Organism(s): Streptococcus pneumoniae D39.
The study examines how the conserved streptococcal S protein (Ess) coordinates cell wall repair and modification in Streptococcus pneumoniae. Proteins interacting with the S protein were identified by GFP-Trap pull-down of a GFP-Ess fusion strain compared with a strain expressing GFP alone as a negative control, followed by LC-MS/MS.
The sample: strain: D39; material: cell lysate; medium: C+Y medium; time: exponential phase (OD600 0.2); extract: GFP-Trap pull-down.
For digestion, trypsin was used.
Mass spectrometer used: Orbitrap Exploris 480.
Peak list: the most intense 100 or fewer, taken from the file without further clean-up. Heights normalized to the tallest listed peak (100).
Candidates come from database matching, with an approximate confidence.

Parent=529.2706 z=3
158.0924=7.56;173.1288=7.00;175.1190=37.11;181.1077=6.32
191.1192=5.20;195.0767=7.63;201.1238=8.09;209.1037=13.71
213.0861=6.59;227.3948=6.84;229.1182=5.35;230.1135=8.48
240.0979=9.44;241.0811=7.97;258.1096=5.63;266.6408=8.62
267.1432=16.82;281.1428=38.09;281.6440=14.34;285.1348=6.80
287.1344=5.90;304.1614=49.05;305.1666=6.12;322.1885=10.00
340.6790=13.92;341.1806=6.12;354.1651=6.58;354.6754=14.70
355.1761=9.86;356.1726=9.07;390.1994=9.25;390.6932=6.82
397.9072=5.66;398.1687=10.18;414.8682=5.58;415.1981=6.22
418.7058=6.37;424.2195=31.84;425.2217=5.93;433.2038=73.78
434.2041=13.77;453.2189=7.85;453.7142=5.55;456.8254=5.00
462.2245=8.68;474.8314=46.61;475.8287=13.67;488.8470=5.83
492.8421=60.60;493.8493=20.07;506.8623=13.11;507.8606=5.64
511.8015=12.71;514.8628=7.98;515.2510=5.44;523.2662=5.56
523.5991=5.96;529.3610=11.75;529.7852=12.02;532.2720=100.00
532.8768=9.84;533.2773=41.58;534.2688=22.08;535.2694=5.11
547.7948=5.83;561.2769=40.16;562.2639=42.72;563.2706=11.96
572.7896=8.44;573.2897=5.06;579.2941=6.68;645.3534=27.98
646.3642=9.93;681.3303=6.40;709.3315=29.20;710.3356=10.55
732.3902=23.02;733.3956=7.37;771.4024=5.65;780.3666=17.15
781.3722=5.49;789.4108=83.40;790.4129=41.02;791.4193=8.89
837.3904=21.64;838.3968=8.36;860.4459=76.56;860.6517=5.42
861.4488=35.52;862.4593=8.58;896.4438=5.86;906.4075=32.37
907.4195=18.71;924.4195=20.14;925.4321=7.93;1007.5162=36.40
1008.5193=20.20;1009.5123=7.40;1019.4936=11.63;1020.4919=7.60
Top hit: QEIAHFAGSLVEER
Estimated confidence: 99%
Could also be: n/a
Modified residues: none
Molecular formula: C69H108N20O23
Monoisotopic mass: 1584.7896 Da
Precursor error: +0.2 ppm
Species: Streptococcus pneumoniae
Neutral mass: 1584.790 Da
Order not fixed by the main ion series: Q1-E2, I3-A4
Assignments: 158.0924 is y1-NH3 | 173.1288 is int SL-CO | 175.1190 is y1 | 181.1077 is int AH-CO | 201.1238 is int SL | 209.1037 is int AH | 229.1182 is int VE | 230.1135 is a2 | 240.0979 is b2-H2O | 241.0811 is b2-NH3 | 258.1096 is b2 | 266.6408 is y4++ | 281.1428 is b5-H2O++ | 281.6440 is b5-H2O++ isotope | 285.1348 is int HF | 287.1344 is y2-NH3 | 304.1614 is y2 | 305.1666 is y2 isotope | 322.1885 is int IAH | 354.1651 is b3-NH3 | 354.6754 is b6-H2O++ | 355.1761 is b6-H2O++ isotope | 356.1726 is int AHF | 390.1994 is b7-H2O++ | 390.6932 is b7-NH3++ | 415.1981 is y3-H2O | 418.7058 is b8-H2O++ | 424.2195 is b4-H2O | 425.2217 is b4-H2O isotope | 433.2038 is y3 | 434.2041 is y3 isotope | 462.2245 is b9-H2O++ | 515.2510 is y4-NH3 | 523.2662 is parent-H2O+++ | 523.5991 is parent-NH3+++ | 532.2720 is y4 | 533.2773 is y4 isotope | 561.2769 is b5-H2O | 562.2639 is b5-NH3 | 563.2706 is b5-NH3 isotope | 572.7896 is y10++ | 573.2897 is y10++ isotope | 579.2941 is b5 | 645.3534 is y5 | 709.3315 is b6-NH3 | 710.3356 is b6-NH3 isotope | 732.3902 is y6 | 733.3956 is y6 isotope | 771.4024 is y7-H2O | 780.3666 is b7-NH3 | 781.3722 is b7-NH3 isotope | 789.4108 is y7 | 790.4129 is y7 isotope | 791.4193 is y7 2nd isotope | 837.3904 is b8-NH3 | 838.3968 is b8-NH3 isotope | 860.4459 is y8 | 861.4488 is y8 isotope | 862.4593 is y8 2nd isotope | 924.4195 is b9-NH3 | 1007.5162 is y9 | 1008.5193 is y9 isotope